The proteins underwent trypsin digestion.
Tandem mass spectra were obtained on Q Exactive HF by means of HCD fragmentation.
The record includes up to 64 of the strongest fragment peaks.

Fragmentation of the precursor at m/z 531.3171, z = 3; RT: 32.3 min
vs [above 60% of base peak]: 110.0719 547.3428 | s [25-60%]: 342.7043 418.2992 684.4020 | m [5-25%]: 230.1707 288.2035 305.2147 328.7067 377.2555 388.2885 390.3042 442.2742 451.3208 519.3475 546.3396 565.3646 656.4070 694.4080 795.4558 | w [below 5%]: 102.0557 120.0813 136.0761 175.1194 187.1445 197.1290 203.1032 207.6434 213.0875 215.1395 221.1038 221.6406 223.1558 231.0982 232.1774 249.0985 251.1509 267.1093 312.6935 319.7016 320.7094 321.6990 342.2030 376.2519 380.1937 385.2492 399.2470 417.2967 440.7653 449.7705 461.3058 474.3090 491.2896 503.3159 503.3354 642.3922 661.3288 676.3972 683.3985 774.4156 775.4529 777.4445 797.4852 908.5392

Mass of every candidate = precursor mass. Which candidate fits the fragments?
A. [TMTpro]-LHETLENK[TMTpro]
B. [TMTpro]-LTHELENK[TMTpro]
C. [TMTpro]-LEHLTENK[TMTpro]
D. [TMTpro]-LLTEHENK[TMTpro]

Choice C, [TMTpro]-LEHLTENK[TMTpro]. Matched b and y ions stand at 8 for A, 8 for B, 12 for C and 5 for D.

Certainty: 0.99
Interpreted peaks: [(547.3428, "b2"), (110.0719, "imm. H"), (342.7043, "b3^2"), (418.2992, "b1"), (684.4020, "b3"), (305.2147, "whole tag"), (565.3646, "y2"), (795.4558, "y4"), (451.3208, "y1"), (656.4070, "a3"), (694.4080, "y3"), (519.3475, "a2"), (390.3042, "a1"), (440.7653, "b5-H2O^2"), (267.1093, "EH internal"), (676.3972, "y3-H2O"), (249.0985, "EH-H2O internal"), (251.1509, "HL internal"), (203.1032, "TE-CO internal"), (908.5392, "y5"), (223.1558, "HL-CO internal"), (449.7705, "b5^2"), (187.1445, "LT-CO internal"), (215.1395, "LT internal"), (380.1937, "EHL internal"), (102.0557, "imm. E"), (399.2470, "b4^2"), (197.1290, "LT-H2O internal"), (231.0982, "TE internal"), (213.0875, "TE-H2O internal"), (797.4852, "b4"), (777.4445, "y4-H2O")]